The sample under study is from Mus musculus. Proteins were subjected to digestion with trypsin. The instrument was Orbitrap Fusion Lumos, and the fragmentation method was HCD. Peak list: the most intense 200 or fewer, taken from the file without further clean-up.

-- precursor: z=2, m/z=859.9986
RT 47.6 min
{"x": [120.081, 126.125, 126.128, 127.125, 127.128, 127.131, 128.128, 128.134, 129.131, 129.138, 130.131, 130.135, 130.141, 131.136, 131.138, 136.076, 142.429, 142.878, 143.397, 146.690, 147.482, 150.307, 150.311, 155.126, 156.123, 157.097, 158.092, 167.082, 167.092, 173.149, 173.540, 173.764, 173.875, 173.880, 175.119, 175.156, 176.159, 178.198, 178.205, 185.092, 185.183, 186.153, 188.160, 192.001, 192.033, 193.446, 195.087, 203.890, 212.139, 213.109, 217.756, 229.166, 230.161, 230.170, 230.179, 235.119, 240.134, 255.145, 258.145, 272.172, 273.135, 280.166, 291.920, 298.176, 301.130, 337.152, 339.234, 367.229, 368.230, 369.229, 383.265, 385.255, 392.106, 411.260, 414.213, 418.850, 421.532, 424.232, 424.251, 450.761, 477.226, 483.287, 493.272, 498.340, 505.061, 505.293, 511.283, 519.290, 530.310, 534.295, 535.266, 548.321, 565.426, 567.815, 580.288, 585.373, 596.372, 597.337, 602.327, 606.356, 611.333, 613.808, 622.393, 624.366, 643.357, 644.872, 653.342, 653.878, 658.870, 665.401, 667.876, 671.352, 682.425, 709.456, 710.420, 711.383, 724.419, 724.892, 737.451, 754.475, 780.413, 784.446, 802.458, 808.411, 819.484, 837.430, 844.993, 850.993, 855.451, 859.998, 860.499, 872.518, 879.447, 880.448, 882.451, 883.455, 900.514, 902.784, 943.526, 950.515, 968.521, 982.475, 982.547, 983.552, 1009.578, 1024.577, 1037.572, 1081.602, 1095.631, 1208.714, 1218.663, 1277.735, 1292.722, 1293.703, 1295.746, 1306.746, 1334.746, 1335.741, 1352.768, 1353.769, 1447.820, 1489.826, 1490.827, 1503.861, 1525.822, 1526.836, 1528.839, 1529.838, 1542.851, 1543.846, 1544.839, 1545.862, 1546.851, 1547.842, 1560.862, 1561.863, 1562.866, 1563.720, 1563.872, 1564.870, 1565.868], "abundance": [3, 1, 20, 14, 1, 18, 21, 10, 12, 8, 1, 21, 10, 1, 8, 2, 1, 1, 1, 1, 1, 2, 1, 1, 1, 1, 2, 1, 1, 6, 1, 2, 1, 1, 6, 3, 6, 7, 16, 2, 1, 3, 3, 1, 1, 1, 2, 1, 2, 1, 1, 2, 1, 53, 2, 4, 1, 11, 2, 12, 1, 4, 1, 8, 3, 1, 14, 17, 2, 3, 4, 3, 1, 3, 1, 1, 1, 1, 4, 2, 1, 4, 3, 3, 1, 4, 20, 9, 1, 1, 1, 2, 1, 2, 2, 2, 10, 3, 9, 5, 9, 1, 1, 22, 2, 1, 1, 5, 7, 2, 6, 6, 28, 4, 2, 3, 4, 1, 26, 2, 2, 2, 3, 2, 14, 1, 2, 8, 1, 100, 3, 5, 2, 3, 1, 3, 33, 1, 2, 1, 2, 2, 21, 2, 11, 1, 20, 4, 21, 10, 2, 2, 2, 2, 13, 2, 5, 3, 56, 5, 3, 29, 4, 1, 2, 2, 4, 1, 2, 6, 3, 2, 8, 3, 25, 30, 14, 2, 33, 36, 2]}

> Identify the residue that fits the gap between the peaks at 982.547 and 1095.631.
A residue mass of 113.084, that of leucine or isoleucine (L/I), matches the observed gap of 113.084.

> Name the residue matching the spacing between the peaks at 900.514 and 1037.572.
A difference of 137.058 is observed; it matches histidine (H), residue mass 137.059.

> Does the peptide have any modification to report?
Yes. The peptide carries the following: a TMT 6/10/11-plex tag on the N-terminus.

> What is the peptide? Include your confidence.
[TMT6plex]-HGSIIYHPSLLPR
Conf.: very high, 99%

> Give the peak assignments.
859.998 (p++), 1352.768 (y12), 230.170 (tag ion), 900.514 (b6), 682.425 (y6), 737.451 (b5), 624.366 (b4), 982.547 (y8), 130.135 (tag reporter), 128.128 (tag reporter), 1095.631 (y9), 126.128 (tag reporter), 1037.572 (b7), 511.283 (b3), 127.131 (tag reporter), 367.229 (b1), 819.484 (y7), 127.125 (tag reporter), 339.234 (a1), 1295.746 (y11), 129.131 (tag reporter), 272.172 (y2), 255.145 (y2-NH3), 1009.578 (a7), 596.372 (a4), 128.134 (tag reporter), 130.141 (tag reporter), 1208.714 (y10), 519.290 (b7++), 602.327 (b9-H2O++), 611.333 (b9++), 298.176 (internal-PSL), 129.138 (tag reporter), 850.993 (p-H2O++), 131.138 (tag reporter), 658.870 (b10-H2O++), 667.876 (b10++), 175.119 (y1), 872.518 (a6), 1334.746 (b10), 1353.769 (y12 13C), 606.356 (b4-H2O), 483.287 (a3), 235.119 (internal-HP), 424.251 (b2), 709.456 (a5), 280.166 (internal-PSL-H2O), 724.419 (b11++), 493.272 (b3-H2O), 411.260 (internal-PSLL), 1335.741 (b10 13C), 385.255 (y3), 860.499 (p++ 13C), 802.458 (y7-NH3), 1447.820 (b11), 301.130 (internal-YH), 498.340 (y4), 1306.746 (a10), 185.092 (internal-PS), 665.401 (y6-NH3), 548.321 (y9++), 158.092 (y1-NH3), 567.815 (b8++), 368.230 (b1 13C), 258.145 (internal-GSI), 1277.735 (y11-H2O), 136.076 (imm Y), 585.373 (y5), 983.552 (y8 13C), 450.761 (b6++), 414.213 (internal-IYH), 126.125 (tag reporter), 273.135 (internal-YH-CO), 167.082 (internal-PS-H2O), 130.131 (tag reporter), 240.134 (internal-GSI-H2O), 127.128 (tag reporter), 157.097 (internal-PS-CO), 131.136 (tag reporter)

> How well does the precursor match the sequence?
Expected m/z 859.9988; deviation -0.2 ppm.